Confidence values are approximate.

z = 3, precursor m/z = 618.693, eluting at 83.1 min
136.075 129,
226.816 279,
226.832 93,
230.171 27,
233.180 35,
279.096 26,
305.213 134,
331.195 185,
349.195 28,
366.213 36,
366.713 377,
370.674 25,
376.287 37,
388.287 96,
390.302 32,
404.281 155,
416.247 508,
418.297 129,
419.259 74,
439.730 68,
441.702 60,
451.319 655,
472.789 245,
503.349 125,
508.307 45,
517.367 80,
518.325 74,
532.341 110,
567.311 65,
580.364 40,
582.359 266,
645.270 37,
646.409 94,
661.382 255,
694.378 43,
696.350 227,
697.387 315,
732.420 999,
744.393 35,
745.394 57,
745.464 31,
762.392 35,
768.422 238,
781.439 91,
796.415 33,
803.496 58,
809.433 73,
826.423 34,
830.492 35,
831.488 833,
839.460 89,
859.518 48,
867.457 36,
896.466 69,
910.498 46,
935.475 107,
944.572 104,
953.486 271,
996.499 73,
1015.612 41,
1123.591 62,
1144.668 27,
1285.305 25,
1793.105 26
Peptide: [+304.2071]-NIEAVLAAAN[+0.9840]MK[+304.2071]
P(correct): 99%
Elemental formula: C69[13C]14H142N16[15N]4O24S; Calculated monoisotopic mass: 1853.0578 Da; Intensity explained: 48%; Backbone bonds with an ion: 11 of 11; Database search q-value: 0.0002; Taxon: Bdellovibrio bacteriovorus; Neutral mass: 1853.057 Da; Order not fixed by the main ion series: none
Labelled peaks: y1 (451.319), y2 (582.359), y3 (697.387), y3^2 (349.195), y4 (768.422), y5 (839.460), y6 (910.498), b1 (419.259), b2 (532.341), b3 (661.382), b4 (732.420), b5 (831.488), b6 (944.572), b7 (1015.612), a5 (803.496), tag ion (305.213)

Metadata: The sample was digested using trypsin. Acquired on Orbitrap Fusion Lumos.